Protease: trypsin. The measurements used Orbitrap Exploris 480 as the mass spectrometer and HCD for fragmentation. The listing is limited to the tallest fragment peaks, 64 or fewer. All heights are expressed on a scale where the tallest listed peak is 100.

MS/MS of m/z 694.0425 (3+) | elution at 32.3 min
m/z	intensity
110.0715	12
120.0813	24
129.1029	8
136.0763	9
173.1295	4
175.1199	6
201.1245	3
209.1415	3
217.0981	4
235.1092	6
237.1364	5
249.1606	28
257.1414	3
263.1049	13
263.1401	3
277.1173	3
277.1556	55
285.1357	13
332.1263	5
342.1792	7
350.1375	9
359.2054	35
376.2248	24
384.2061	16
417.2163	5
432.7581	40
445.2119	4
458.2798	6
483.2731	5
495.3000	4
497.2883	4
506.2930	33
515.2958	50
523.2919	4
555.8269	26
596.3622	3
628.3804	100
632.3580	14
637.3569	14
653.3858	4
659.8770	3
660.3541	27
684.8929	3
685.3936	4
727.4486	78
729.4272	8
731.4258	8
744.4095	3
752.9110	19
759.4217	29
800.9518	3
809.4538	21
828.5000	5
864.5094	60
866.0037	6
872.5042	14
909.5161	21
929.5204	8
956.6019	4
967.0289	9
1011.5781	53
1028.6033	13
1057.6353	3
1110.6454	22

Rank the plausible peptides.
#1 FDSLIDAFNTKVTPLRDK	near certain

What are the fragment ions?
y5	628.3804
y6	729.4272
y7	828.5000
y8	956.6019
y9	1057.6353
y11++	659.8770
y13++	752.9110
y14++	809.4538
y15++	866.0037
y16++	909.5161
y17++	967.0289
b2	263.1049
b3	350.1375
y1-H2O	129.1029
y13-NH3++	744.4095
y14-NH3++	800.9518
b3-H2O	332.1263
b4-H2O	445.2119
a2	235.1092
immonium F	120.0813
Probably mixed in: LYVFHVLGVPSR, charge 2, m/z 693.90; its peaks: y1 175.1199, b2 277.1556, y3 359.2054, b3 376.2248, y5 515.2958, b4 523.2919, b5 660.3541, y7 727.4486, b6 759.4217, y8 864.5094, b7 872.5042, y9 1011.5781, b9 1028.6033, y10 1110.6454